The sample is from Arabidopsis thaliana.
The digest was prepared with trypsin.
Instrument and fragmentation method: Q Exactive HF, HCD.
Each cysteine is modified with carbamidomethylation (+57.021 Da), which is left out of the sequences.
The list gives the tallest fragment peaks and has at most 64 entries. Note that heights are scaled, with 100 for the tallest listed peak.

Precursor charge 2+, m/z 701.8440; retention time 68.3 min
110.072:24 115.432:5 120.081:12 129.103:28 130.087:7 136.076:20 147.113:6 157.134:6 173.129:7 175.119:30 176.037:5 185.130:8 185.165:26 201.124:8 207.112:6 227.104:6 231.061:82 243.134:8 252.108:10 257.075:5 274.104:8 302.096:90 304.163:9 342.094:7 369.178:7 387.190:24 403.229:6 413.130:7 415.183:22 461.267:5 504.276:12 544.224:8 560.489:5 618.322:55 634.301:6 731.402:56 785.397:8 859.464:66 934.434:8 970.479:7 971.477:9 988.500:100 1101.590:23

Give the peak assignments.
y1 at 175.119; y2 at 304.163; y3 at 403.229; y4 at 504.276; y5 at 618.322; y6 at 731.402; y7 at 859.464; y8 at 988.500; y9 at 1101.590; b2 at 231.061; b3 at 302.096; b4 at 415.183; b5 at 544.224; y8-NH3 at 971.477; a3 at 274.104; a4 at 387.190; int(AL-CO) at 157.134; int(TV-CO) at 173.129; int(AL) at 185.130; int(TV) at 201.124; int(LE) at 243.134

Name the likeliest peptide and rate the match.
N[Deamidated]DALEQLNTVER
How sure: near certain

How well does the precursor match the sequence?
A theoretical m/z of 701.8441 puts the error at -0.1 ppm.

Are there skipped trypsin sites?
No.